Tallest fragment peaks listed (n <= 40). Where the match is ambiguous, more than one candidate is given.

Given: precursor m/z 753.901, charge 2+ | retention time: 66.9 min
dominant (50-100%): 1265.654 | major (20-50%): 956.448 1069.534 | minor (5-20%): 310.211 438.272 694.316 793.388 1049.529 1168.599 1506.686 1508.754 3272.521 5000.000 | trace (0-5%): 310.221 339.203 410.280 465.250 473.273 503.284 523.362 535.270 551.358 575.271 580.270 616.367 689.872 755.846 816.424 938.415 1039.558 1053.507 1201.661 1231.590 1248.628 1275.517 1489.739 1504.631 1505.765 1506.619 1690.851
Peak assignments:
m/z 1265.654: y11
m/z 956.448: y8
m/z 1069.534: y9
m/z 793.388: y7
m/z 694.316: y6
m/z 1168.599: y10
m/z 310.211: int IPV
m/z 438.272: b5
m/z 473.273: int PVIY
m/z 523.362: a6
m/z 551.358: b6
m/z 410.280: a5
m/z 1248.628: y11-NH3
m/z 465.250: y4
m/z 689.872: y12(2+)
m/z 580.270: y5
m/z 535.270: y9(2+)
m/z 339.203: b4
Peptide: AGIPVIYVNDNFGK, 99%
PTMs: none
Calculated mass: 1505.7878 Da
Backbone bonds with an ion: 9 of 13
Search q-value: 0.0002
Stretches of unproven order: A1-G2, N11-K14

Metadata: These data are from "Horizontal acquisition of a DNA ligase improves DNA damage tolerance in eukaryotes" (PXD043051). Source organism: Adineta vaga. Sample conditions: material: whole animal soluble protein extract. The proteins underwent trypsin digestion. Analysis was carried out on timsTOF Pro.